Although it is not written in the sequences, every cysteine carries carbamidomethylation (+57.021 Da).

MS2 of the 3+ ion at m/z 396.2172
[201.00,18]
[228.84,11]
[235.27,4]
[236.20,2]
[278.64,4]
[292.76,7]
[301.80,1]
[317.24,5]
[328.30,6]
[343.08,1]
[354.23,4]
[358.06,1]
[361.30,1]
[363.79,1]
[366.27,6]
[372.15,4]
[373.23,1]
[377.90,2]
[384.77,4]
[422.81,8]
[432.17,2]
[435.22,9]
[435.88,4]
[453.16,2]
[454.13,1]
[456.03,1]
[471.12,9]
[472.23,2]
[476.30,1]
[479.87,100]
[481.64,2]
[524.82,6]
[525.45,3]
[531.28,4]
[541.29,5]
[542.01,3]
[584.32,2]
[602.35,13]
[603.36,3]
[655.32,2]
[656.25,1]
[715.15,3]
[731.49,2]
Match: DINIEVAEKR (90%)
Formula: C50H87N15O18; Intensity explained: 63%; Bonds covered: 5 of 9; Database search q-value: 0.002; Observed mass: 1185.630 Da; Stretches of unproven order: D1-I2, V6-A7, E8-R10
Fragment matches: {"432.17": "y3 +EKR", "602.35": "y5 +VA", "366.27": "y6²⁺ +E", "422.81": "y7²⁺ +I", "479.87": "y8²⁺ +N", "201.00": "a2", "228.84": "b4²⁺ or b2", "471.12": "y8-H2O²⁺ or y8-NH3²⁺", "603.36": "y5 iso1"}

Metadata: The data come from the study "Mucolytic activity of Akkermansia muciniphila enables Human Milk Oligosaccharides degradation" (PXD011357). Material from Akkermansia muciniphila ATCC BAA-835 was analysed. The sample: strain: Muc T (ATCC BAA-835); material: cells; genotype: wild type; medium: basal medium with 0.5% purified mucin; time: 15 h. The proteins were cleaved with trypsin. Instrument used: LTQ Orbitrap. Fragmentation used: CID. Low-resolution MS/MS; allow 0.5 m/z on fragment masses.